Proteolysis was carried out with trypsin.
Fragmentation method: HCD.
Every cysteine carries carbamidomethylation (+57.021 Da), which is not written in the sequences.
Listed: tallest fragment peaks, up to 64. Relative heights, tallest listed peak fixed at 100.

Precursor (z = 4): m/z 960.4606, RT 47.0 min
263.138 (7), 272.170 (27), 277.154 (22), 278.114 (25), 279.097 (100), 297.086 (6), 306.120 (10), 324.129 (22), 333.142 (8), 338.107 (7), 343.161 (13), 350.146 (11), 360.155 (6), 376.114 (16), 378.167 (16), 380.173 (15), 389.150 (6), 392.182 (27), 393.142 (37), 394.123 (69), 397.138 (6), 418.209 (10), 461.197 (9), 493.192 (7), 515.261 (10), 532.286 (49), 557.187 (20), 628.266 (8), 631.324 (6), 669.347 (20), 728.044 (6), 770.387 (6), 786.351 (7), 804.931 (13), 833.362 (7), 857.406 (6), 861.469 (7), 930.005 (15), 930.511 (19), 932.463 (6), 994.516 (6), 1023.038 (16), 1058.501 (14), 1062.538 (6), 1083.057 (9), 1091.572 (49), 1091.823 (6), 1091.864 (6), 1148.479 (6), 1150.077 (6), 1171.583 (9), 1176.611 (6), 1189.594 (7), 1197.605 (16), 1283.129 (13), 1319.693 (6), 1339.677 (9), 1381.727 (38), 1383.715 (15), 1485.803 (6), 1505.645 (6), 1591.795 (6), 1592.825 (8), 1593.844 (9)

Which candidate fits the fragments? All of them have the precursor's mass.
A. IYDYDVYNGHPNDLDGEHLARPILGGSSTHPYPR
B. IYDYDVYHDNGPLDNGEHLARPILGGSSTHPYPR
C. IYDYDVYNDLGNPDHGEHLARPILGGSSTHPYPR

C fits best.

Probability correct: 0.99
What each peak is: int VY 263.138, y_2 272.170, b_2 277.154, int YN 278.114, int YD 279.097, int HGE-H2O 306.120, int HGE 324.129, int GSST 333.142, int NDL 343.161, int PDH 350.146, int YDV 378.167, b_3 392.182, int YND 393.142, int DYD 394.123, y_3-NH3 418.209, int DYDV 493.192, y_4-NH3 515.261, y_4 532.286, int YDYD 557.187, y_5 669.347, y_20+++ 728.044, y_6 770.387, y_15++ 804.931, y_16++ 861.469, y_17++ 930.005, y_17++ isotope 930.511, y_18++ 994.516, y_19++ 1023.038, y_10 1058.501, y_20-NH3++ 1083.057, y_20++ 1091.572, y_11 1171.583, y_22++ 1197.605, y_24++ 1283.129, y_25++ 1339.677, y_13 1381.727